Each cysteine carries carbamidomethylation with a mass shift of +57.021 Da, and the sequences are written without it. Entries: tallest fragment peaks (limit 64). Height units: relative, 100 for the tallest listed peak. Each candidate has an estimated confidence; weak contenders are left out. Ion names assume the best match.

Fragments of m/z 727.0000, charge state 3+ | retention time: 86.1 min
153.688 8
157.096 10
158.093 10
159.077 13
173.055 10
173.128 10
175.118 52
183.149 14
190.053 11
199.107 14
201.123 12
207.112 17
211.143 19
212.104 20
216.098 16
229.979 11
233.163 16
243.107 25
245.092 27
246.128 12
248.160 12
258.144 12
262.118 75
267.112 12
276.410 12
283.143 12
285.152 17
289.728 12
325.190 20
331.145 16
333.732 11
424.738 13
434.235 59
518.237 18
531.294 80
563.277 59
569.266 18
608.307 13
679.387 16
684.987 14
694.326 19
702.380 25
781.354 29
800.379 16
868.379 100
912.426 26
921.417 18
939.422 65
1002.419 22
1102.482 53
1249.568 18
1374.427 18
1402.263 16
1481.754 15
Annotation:
- y1-NH3, 158.093
- int AS, 159.077
- y1, 175.118
- int PL-CO, 183.149
- int PL, 211.143
- int NP, 212.104
- int NT, 216.098
- int NQ, 243.107
- b2-NH3, 245.092
- b2, 262.118
- y4, 434.235
- y5, 563.277
- b5-NH3, 569.266
- y6, 694.326
- y7, 781.354
- y8, 868.379
- b8-NH3, 912.426
- y9-H2O, 921.417
- y9, 939.422
- y10, 1102.482
- y11, 1249.568
Interpretation: FNPLNTNQFYASSMEGTTR as its M+1 isotope, probability 0.45; FNPLNTN[Deamidated]QFYASSMEGTTR, probability 0.20; FNPLN[Deamidated]TNQFYASSMEGTTR, probability 0.15; FNPLNTNQ[Deamidated]FYASSMEGTTR, probability 0.10
Protein match: DNA damage-binding protein 2 (DDB2, Q92466) | Residues: 164-182 | Protein's organism: Homo sapiens | Neutral mass: 2177.978 Da (M+1 peak)

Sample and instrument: Organism of origin: Homo sapiens. The study measures proteins newly made in response to brain-derived neurotrophic factor by combining azidohomoalanine labelling and click-chemistry enrichment (BONCAT) with SILAC (BONLAC). These runs are HEK cell experiments, analysed as BONCAT-enriched and whole-lysate samples in forward and reverse (label swap) SILAC setups, each fractionated by HILIC. The sample: material: cultured cells; fraction: HILIC fraction 12. Digestion of the proteins employed trypsin. For these spectra the fragmentation method was HCD.